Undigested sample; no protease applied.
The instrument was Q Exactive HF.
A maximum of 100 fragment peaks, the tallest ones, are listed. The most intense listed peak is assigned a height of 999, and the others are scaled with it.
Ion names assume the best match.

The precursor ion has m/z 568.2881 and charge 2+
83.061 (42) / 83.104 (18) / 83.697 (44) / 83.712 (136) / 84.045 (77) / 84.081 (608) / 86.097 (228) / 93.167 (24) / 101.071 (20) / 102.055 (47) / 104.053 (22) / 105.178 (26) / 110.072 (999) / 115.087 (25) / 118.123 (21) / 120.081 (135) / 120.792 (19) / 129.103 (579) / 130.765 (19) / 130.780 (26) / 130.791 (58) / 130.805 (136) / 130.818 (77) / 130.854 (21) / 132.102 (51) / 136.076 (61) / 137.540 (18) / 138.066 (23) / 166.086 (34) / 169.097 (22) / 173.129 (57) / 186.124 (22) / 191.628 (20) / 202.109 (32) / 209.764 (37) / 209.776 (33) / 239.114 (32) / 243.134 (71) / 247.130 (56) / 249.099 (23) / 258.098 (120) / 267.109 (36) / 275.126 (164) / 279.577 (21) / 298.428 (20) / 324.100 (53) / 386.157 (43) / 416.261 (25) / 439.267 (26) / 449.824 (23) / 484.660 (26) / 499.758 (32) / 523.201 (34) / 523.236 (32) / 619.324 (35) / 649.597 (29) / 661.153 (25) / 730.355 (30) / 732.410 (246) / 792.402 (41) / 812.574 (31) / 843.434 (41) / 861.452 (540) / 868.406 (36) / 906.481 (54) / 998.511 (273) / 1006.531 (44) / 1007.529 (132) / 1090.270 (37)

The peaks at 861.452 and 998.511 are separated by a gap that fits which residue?
Gap: 137.059 | Match: histidine (H) | Residue mass: 137.059

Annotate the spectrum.
132.102 [y1], 619.324 [y5], 732.410 [y6], 861.452 [y7], 998.511 [y8], 499.758 [y8²⁺], 275.126 [b2], 243.134 [y2-H2O], 843.434 [y7-H2O], 386.157 [b3-H2O], 247.130 [a2], 239.114 [int(HE-CO)], 249.099 [int(HE-H2O)], 267.109 [int(HE)], 84.045 [immonium E-H2O], 86.097 [immonium L/I], 102.055 [immonium E], 104.053 [immonium M], 110.072 [immonium H]

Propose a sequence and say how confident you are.
HHELRAMEL [confident, 99%]